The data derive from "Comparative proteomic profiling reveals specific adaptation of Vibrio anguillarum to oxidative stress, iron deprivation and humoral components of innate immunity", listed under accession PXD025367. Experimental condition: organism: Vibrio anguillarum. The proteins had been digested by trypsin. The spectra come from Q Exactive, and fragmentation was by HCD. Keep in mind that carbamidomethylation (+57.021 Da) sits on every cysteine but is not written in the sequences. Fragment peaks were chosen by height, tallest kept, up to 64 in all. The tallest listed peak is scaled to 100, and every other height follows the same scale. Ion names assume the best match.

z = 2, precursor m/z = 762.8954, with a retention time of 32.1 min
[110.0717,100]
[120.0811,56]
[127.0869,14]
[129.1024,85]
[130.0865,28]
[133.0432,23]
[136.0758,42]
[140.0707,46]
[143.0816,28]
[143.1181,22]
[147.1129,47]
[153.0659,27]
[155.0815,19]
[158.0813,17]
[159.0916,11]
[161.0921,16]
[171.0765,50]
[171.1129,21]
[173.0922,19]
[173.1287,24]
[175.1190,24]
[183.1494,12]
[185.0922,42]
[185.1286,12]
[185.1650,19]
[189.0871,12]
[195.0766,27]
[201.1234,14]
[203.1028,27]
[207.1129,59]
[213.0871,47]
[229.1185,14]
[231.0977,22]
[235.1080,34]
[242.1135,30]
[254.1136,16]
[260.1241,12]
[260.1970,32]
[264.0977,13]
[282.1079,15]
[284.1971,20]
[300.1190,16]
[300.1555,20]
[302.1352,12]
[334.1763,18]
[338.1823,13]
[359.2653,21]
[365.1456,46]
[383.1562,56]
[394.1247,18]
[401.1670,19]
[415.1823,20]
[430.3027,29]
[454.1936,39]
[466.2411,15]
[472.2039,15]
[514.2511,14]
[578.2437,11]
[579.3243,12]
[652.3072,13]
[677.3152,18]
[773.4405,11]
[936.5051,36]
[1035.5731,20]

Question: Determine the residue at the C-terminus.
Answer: It is lysine (K).

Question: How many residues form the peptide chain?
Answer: 14 residues in total.

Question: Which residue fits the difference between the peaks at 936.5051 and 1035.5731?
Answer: Observed 99.0680, residue mass 99.0684, matched to valine (V).

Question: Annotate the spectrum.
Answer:
y1	147.1129
y2	260.1970
y3	359.2653
y4	430.3027
y7	773.4405
y8	936.5051
y9	1035.5731
b2	231.0977
y1-H2O	129.1024
y1-NH3	130.0865
b2-H2O	213.0871
b3-H2O	300.1190
b4-H2O	401.1670
b5-H2O	472.2039
a2	203.1028
internal STA-H2O	242.1135
internal STA	260.1241
internal IAV	284.1971
internal DIA	300.1555
internal AVY	334.1763
internal YN[Deamidated]D	394.1247
internal N[Deamidated]DIA	415.1823
immonium Y	136.0758

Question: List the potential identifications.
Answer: ETSTAVYN[Deamidated]DIAVLK (fairly high, 95%)

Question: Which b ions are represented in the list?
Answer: b2.